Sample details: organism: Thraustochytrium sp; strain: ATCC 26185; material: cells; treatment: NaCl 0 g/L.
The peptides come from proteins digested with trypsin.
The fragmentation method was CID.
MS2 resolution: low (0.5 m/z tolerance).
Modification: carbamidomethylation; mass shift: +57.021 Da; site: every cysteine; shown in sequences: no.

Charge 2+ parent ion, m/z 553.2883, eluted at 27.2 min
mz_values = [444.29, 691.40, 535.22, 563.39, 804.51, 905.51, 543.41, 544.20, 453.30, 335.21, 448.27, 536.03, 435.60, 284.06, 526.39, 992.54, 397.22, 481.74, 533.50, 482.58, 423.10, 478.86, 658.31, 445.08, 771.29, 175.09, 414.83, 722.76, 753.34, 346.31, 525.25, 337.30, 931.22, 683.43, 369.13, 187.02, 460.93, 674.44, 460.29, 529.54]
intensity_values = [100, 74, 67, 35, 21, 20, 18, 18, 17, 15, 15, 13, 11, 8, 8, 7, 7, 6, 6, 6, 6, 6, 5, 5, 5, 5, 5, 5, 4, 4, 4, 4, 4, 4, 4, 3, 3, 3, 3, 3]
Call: LSTLQDICR (confidence 0.99)
Molecular formula: C45H80N14O16S | Calculated mass: 1104.5597 Da | Intensity explained: 64% | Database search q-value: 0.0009 | Precursor neutral mass: 1104.562 Da | Order not shown by the fragments: none
Fragment matches: 175.09 y1 | 335.21 y2 | 346.31 y5++ | 397.22 b4-H2O | 444.29 y7-H2O++ | 448.27 y3 | 453.30 y7++ | 526.39 b5-NH3 | 543.41 b5 | 563.39 y4 | 658.31 b6 | 674.44 y5-NH3 | 691.40 y5 | 804.51 y6 | 905.51 y7 | 992.54 y8